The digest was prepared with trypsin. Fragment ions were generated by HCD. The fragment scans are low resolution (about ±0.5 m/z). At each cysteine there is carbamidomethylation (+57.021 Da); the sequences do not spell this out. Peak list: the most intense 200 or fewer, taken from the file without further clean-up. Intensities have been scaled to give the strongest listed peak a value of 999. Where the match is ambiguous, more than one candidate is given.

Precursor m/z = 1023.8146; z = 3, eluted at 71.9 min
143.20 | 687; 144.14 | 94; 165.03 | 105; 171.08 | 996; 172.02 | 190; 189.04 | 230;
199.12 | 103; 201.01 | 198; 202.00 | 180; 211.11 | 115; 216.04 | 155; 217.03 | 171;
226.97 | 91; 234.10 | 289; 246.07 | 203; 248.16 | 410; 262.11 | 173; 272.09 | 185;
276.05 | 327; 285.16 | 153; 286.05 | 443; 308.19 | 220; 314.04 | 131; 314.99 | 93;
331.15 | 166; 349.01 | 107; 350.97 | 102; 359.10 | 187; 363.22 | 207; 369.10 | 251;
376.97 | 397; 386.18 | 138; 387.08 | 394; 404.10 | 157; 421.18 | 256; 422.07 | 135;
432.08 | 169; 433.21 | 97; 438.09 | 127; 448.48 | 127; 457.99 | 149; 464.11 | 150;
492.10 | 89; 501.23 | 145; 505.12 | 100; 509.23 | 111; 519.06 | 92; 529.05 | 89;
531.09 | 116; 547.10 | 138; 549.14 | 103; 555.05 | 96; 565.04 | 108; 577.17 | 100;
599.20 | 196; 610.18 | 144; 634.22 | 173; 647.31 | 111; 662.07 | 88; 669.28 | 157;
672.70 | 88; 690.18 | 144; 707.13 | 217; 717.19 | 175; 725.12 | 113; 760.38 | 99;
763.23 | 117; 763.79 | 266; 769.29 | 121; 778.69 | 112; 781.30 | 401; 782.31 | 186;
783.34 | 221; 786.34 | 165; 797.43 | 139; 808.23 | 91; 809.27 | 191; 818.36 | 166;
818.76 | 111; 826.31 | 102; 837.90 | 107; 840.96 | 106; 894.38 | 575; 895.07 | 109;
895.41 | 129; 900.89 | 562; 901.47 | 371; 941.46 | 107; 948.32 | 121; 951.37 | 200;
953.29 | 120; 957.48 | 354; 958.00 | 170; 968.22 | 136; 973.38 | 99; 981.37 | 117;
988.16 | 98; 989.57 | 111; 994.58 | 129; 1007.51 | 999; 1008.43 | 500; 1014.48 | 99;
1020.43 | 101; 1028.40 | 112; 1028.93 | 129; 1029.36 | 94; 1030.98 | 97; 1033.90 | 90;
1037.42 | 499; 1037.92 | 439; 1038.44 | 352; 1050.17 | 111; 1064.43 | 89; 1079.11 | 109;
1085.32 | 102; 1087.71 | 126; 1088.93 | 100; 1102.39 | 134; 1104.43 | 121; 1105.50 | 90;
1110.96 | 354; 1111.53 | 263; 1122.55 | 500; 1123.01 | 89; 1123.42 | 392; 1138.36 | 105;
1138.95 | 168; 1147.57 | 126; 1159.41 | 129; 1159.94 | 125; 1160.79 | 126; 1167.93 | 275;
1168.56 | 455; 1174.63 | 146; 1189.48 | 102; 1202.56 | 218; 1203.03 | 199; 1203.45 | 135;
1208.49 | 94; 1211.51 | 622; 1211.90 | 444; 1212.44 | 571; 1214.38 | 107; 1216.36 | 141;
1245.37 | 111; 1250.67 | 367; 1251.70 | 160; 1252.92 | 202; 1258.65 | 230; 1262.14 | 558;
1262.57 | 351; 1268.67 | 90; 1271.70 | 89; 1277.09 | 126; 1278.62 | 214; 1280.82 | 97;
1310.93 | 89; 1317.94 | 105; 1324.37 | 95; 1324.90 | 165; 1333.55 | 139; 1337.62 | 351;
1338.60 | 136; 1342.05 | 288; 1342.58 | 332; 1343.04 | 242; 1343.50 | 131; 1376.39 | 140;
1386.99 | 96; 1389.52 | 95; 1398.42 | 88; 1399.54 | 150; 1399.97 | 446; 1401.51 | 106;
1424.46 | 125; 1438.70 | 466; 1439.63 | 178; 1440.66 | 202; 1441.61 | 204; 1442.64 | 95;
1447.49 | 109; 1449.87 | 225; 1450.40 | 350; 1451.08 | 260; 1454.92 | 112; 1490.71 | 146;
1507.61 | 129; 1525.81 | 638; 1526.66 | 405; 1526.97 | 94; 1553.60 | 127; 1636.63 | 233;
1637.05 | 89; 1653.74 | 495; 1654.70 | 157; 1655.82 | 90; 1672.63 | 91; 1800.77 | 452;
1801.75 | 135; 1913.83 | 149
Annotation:
a2: 143.20
b2: 171.08
y2: 248.16
b3: 272.09
y3: 363.22
b4-H2O: 369.10
b4: 387.08
b5: 547.10
y5: 634.22
b7-H2O: 717.19
y6: 781.30
y6 isotope: 782.31
y7: 894.38
y15++: 900.89
y16++: 957.48
y8: 1007.51
y8 isotope: 1008.43
y17++: 1037.42
y18++: 1110.96
y9: 1122.55
b10-H2O: 1138.36
y19++: 1168.56
y20++: 1211.51
y10: 1250.67
y10 isotope: 1251.70
y21++: 1262.14
y11: 1337.62
y11 isotope: 1338.60
y22++: 1342.58
y23++: 1399.97
y12: 1438.70
y12 isotope: 1439.63
y24++: 1450.40
y13: 1525.81
y13 isotope: 1526.66
y14: 1653.74
y14 isotope: 1654.70
y15: 1800.77
y15 isotope: 1801.75
Leading candidate: AVTDCTSNFCLFQSTSKDLLFRDDTK
Probability correct: 0.99
Formula: C131H205N35O46S2; Share of listed intensity explained: 38%; Precursor neutral mass: 3068.422 Da; Stretches of unproven order: A1-V2, R22-D23, T25-K26